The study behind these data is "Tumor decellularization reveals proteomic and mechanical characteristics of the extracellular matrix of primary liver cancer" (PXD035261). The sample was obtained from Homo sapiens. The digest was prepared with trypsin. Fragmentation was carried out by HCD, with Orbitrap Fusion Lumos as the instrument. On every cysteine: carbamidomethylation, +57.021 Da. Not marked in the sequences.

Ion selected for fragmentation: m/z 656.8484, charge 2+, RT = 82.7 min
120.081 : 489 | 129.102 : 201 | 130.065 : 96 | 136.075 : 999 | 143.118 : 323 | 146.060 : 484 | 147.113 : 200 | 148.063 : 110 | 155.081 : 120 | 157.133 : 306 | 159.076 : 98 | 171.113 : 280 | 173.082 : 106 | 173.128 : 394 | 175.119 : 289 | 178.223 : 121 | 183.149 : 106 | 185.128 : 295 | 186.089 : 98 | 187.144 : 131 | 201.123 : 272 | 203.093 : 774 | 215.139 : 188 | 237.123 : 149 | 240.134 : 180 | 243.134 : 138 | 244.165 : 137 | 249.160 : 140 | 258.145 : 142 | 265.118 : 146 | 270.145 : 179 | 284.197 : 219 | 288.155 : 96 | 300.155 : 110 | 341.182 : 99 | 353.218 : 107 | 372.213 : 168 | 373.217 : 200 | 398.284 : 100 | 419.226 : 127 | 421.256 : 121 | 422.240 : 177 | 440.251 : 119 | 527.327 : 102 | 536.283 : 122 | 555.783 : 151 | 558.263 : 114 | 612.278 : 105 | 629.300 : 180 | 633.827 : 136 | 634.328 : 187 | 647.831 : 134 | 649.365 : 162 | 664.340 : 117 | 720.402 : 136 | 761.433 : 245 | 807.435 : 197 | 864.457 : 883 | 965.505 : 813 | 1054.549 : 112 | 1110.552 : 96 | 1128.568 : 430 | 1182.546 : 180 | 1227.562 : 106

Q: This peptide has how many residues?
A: A total of 12 residues.

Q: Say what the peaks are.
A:
* 175.119 = y1
* 421.256 = y3
* 536.283 = y4
* 649.365 = y5
* 720.402 = y6
* 807.435 = y7
* 864.457 = y8
* 965.505 = y9
* 1128.568 = y10
* 185.128 = b2
* 1110.552 = y10-H2O
* 555.783 = y10-H2O(2+)
* 157.133 = a2
* 159.076 = int. TG
* 237.123 = int. YT-CO
* 265.118 = int. YT
* 300.155 = int. ALD
* 120.081 = F immonium
* 136.075 = Y immonium

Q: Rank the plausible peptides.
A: ALYTGSALDFVR (confident)